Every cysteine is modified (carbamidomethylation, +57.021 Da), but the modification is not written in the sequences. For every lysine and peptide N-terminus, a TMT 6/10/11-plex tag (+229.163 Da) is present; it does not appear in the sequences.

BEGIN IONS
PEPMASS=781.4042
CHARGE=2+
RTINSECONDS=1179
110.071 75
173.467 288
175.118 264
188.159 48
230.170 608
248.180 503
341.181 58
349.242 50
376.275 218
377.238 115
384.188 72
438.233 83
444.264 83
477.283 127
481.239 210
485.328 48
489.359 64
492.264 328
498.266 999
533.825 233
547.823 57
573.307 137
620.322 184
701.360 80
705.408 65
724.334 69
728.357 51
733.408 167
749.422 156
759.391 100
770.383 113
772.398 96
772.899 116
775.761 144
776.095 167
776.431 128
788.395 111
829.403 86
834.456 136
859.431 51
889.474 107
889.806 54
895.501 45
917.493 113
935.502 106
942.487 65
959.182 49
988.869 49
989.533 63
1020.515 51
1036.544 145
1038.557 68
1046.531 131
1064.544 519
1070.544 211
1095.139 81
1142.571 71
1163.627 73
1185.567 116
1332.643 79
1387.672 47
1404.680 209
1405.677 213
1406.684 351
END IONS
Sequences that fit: {"FDQLTTEPPER": "99%"}
Chemical formula: C66[13C]4H109N16[15N]O23
Mass error: -3.1 ppm
Intensity explained: 51%
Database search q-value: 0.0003
Species: Chaetomium thermophilum
Measured neutral mass: 1560.794 Da
Residues the ladder does not order: P8-E10
Annotation: 175.118 (y1); 230.170 (tag ion); 349.242 (a1); 377.238 (b1); 384.188 (y3-NH3); 481.239 (y4-NH3); 492.264 (b2); 498.266 (y4); 620.322 (b3); 705.408 (a4); 728.357 (y6); 733.408 (b4); 772.398 (p-H2O²⁺); 772.899 (p-NH3²⁺); 829.403 (y7); 834.456 (b5); 917.493 (b6-H2O); 935.502 (b6); 942.487 (y8); 1036.544 (a7); 1046.531 (b7-H2O); 1064.544 (b7); 1070.544 (y9); 1185.567 (y10)

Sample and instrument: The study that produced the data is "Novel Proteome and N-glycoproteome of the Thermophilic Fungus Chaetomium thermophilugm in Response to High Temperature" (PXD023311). Organism of origin: Thermochaetoides thermophila. The proteins were cleaved with trypsin. Setup: Q Exactive Plus, HCD.